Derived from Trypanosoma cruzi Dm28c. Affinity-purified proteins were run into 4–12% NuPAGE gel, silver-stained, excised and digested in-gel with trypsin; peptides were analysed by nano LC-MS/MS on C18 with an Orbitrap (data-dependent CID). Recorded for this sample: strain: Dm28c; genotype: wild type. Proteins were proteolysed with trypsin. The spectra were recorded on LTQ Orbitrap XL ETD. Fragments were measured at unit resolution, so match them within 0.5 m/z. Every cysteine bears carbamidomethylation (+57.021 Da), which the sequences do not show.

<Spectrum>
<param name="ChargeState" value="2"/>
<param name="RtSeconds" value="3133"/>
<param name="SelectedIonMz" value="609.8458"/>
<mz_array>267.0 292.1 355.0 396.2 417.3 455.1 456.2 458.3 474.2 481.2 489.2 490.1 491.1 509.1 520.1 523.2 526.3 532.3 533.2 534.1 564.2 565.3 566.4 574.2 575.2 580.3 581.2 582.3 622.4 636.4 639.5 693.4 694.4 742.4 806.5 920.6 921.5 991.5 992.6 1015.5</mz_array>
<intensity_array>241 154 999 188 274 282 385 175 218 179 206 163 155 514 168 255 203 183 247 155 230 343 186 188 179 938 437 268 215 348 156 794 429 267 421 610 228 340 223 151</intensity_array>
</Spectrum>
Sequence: GAGLNLLYNVGK
Chance of being right: 0.99
Theoretical neutral mass: 1217.6768 Da | Precursor mass error: +0.2 ppm | Backbone bonds with an ion: 6 of 11 | Taxon: Trypanosoma cruzi | Neutral mass: 1217.677 Da
Peak identities:
ion	m/z
y4	417.3
y5	580.3
y6	693.4
y7	806.5
y8	920.6
b6	526.3
b7	639.5
b10	1015.5
b5-17	396.2
b7-17	622.4
y5 13C	581.2
y6 13C	694.4
y8 13C	921.5